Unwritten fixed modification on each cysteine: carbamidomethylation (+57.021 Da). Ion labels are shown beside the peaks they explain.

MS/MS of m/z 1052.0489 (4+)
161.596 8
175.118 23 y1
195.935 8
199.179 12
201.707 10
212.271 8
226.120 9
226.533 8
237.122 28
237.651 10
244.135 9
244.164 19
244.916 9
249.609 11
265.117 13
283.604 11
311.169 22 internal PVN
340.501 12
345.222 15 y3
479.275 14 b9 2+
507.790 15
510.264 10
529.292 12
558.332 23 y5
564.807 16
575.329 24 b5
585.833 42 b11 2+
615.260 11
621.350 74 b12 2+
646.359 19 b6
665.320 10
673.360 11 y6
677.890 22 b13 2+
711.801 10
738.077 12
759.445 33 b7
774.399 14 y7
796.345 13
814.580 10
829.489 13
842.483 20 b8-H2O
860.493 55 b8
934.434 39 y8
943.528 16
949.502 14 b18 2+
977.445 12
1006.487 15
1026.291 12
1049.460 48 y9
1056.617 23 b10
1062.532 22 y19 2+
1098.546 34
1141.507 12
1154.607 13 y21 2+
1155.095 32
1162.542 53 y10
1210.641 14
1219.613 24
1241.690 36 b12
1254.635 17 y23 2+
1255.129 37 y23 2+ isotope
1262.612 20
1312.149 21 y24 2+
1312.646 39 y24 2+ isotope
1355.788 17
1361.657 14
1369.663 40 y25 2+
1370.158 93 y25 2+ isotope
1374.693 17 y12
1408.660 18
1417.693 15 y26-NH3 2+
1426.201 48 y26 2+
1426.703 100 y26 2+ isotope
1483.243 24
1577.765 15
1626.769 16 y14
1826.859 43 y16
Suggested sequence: INPHIAITPVNALLDDAELAALIAEHDLVLDCTDNVAVR (0.99)
Mods: only the fixed ones
Theoretical neutral mass: 4204.1838 Da
Intensity explained: 66%
Measured neutral mass: 4204.166 Da
Order not shown by the fragments: I1-I5, A17-E18, L19-A20, A21-I23, A24-E25, H26-D27, L28-V29, N35-V36, A37-V38

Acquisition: Peptides were produced with trypsin as the protease. The instrument in this experiment was Orbitrap Fusion Lumos; ions were fragmented by HCD.